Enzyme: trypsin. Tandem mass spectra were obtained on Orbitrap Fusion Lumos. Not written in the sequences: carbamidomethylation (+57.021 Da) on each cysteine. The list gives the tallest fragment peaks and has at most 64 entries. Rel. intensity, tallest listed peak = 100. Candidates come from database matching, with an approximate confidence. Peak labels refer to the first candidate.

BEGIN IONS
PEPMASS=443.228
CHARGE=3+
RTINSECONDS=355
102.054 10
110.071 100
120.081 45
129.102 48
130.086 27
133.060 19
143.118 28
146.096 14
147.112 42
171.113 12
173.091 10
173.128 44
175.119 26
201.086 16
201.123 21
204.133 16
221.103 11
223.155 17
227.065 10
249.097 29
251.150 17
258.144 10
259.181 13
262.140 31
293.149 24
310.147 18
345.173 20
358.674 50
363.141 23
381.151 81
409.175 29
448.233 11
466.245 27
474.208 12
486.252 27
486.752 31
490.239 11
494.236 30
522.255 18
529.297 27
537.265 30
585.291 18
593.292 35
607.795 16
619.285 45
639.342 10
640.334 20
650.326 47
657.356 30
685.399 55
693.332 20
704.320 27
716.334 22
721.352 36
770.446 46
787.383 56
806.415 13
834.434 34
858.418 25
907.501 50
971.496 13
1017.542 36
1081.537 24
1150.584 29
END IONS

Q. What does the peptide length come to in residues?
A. Length: 11 residues.

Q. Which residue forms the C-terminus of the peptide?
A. The residue is lysine (K).

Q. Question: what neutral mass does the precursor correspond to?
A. First m/z − 1.00728, then × 3: 1326.662 Da.

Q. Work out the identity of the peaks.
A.
y1 +K 147.112
y2 +D 262.140
y3 +M(ox) 409.175
y4 +L 522.255
y5 +A 593.292
y6 +Q 721.352
y7 +I 834.434
y8 +H 971.496
y8(2+) 486.252
y10(2+) +DQ 607.795
b4 494.236
b7 +IQA 806.415
y1-18 129.102
y1-17 130.086
y5-64 529.297
y6-64 657.356
y6-17 704.320
y8-64 907.501
y9-18 1081.537
y10-64 1150.584
a2 201.123
int DQH 381.151
H immonium 110.071
y8(2+)+i 486.752

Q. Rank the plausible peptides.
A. IDQHIQALM(ox)DK
Probability correct: 99%
Competing matches: -